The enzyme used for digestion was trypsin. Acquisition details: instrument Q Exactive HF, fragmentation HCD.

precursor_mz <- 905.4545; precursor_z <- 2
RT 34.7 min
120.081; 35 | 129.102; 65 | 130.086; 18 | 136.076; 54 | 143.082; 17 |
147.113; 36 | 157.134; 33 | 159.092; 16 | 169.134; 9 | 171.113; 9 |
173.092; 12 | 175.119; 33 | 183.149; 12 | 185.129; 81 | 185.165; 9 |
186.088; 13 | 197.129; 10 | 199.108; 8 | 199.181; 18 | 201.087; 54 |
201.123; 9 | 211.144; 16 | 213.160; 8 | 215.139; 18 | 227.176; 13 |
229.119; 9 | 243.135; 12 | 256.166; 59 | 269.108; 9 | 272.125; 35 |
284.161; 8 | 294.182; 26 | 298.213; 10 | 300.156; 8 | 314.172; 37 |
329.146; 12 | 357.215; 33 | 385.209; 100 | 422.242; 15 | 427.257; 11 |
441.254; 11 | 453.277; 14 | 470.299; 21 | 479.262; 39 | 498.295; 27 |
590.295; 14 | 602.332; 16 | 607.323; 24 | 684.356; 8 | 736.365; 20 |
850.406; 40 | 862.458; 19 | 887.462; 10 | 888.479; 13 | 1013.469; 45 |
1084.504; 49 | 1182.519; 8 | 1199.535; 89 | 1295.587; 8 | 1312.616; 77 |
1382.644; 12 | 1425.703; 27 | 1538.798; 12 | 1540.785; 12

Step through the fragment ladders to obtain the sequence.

The precursor m/z of 905.4545 at charge 2+ translates to a neutral mass of 1808.894 Da.

Beginning at water plus a proton (19.018), read the y ions from the C-terminus:
y1 147.113: +128.095 = K
y2 294.182: +147.069 = F
y 422.242: +128.060 = a mass that would fit Q, or A + G
y 479.262: +57.020 = G
y 607.323: +128.061 = Q
y 736.365: +129.042 = E
y 850.406: +114.041 = N
y 1013.469: +163.063 = Y
y 1084.504: +71.035 = A
y 1199.535: +115.031 = D
y 1312.616: +113.081 = L/I
y 1425.703: +113.087 = L/I
Intact peptide (MH+) less the final y ion: 384.20 = a stretch that the mass alone does not identify

b ladder as read from the N-terminus, with a proton (1.007) as the base:
b2 185.129: +184.122 = a mass that would fit A + L/I
b3 256.166: +71.037 = A
b4 385.209: +129.043 = E
b5 498.295: +113.086 = L/I

Result: {184.122}AELLDAYNEQG{128.060}FK, incomplete where a mass is shown. Leu and Ile weigh the same, so both are written L.

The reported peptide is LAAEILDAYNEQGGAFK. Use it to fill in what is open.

184.122 Da is LA, whose residues add up to 184.121.
128.060 Da is GA, whose residues add up to 128.059.
Total: 1808.894 Da calculated, 1808.894 Da from the precursor.

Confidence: very high
Matched peaks:
y1	147.11
y2	294.18
y4	422.24
y5	479.26
y6	607.32
y7	736.37
y8	850.41
y9	1013.47
y10	1084.50
y11	1199.54
y12	1312.62
y13	1425.70
b2	185.13
b3	256.17
b4	385.21
b5	498.30
y1-H2O	129.10
y1-NH3	130.09
y6-NH3	590.30
y11-NH3	1182.52
y12-NH3	1295.59
a2	157.13
a4	357.22
a5	470.30
internal AA	143.08
internal AE-CO	173.09
internal QG	186.09
internal IL-CO	199.18
internal AE	201.09
internal LD-CO	201.12
internal EI-CO	215.14
internal IL	227.18
internal LD	229.12
internal EI	243.14
internal AAE	272.13
internal LDA	300.16
internal AEI	314.17
internal AEIL	427.26
F immonium	120.08
Y immonium	136.08